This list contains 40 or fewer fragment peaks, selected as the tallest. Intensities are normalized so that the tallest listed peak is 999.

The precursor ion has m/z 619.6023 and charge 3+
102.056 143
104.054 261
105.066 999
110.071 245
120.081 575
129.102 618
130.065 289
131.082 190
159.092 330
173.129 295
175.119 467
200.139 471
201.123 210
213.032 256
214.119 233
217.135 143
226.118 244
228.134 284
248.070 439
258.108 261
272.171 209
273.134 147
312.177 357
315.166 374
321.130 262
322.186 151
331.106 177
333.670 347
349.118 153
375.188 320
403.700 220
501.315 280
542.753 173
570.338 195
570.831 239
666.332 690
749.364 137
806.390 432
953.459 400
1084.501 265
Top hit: SC(+57.02)TVNIMFGT(+79.97)PQEHR (0.99)
Modifications: carbamidomethylation on C2 and phosphorylation on T10
Theoretical neutral mass: 1855.7747 Da
Precursor error: +5.6 ppm
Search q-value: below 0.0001
Precursor neutral mass: 1855.785 Da
Order not fixed by the main ion series: S1-C2, V4-T10, P11-E13
Labelled peaks: 102.056 (imm E); 104.054 (imm M); 110.071 (imm H); 120.081 (imm F); 173.129 (int(TV-CO)); 175.119 (y1); 200.139 (int(NI-CO)); 201.123 (int(TV)); 214.119 (int(VN)); 226.118 (int(PQ)); 228.134 (int(NI)); 248.070 (b2); 258.108 (int(QE)); 312.177 (y2); 315.166 (int(TVN)); 331.106 (b3-H2O); 333.670 (y5^2); 349.118 (b3); 375.188 (y6-H3PO4^2); 403.700 (y7-H3PO4^2); 542.753 (y9-H3PO4^2); 666.332 (y5); 749.364 (y6-H3PO4); 806.390 (y7-H3PO4); 953.459 (y8-H3PO4); 1084.501 (y9-H3PO4)

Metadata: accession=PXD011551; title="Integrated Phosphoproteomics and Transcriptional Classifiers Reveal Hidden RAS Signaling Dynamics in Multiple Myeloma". The sample analysed here came from Homo sapiens. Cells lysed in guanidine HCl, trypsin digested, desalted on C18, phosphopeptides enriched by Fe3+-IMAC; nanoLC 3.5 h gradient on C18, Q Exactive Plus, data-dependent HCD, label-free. Sample conditions: health: multiple myeloma; strain: AMO-1; extract: phosphopeptide enrichment (Fe3+-IMAC). Enzyme: trypsin. Fragmentation by HCD; spectra measured on Q Exactive Plus.